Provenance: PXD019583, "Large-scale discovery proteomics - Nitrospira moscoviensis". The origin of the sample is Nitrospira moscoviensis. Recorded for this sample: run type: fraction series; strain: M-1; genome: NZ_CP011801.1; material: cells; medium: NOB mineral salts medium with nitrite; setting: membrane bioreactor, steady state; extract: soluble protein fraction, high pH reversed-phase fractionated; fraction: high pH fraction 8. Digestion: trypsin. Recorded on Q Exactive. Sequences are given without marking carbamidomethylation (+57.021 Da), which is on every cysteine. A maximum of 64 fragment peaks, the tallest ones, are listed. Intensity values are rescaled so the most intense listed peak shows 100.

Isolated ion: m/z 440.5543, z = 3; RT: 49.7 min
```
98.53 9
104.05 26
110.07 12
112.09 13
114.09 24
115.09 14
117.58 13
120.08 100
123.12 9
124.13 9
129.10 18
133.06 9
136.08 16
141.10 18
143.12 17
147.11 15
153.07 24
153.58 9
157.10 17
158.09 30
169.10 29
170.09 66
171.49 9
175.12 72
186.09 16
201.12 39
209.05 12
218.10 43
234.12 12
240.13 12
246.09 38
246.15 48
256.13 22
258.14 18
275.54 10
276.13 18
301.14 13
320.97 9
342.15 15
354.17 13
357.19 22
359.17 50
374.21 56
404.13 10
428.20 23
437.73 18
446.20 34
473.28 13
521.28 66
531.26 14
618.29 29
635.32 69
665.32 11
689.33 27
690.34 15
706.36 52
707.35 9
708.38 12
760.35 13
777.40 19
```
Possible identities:
* NMLSPAANFQAR - 99%
Modified residues: none
Precursor error: -3.1 ppm
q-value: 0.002
From protein: Alginate export domain-containing protein (NITMOv2_4425, A0A0K2GIM6)
Protein positions: 461-472
Species: Nitrospira moscoviensis
Observed mass: 1318.641 Da
Order taken from the database: N1-M2
Peak identities: 175.12 y1 +R, 246.15 y2 +A, 374.21 y3 +Q, 521.28 y4 +F, 635.32 y5 +N, 706.36 y6 +A, 777.40 y7 +A, 437.73 y8^2 +P, 246.09 b2 +NM, 359.17 b3 +L, 446.20 b4 +S, 158.09 y1-NH3, 357.19 y3-NH3, 618.29 y5-NH3, 689.33 y6-NH3, 342.15 b3-NH3, 428.20 b4-H2O, 218.10 a2, 141.10 internal PA-CO, 169.10 internal PA, 186.09 internal AN, 201.12 internal LS, 240.13 internal PAA, 256.13 internal SPA, 276.13 internal FQ, 104.05 imm. M, 112.09 imm. R-NH3, 120.08 imm. F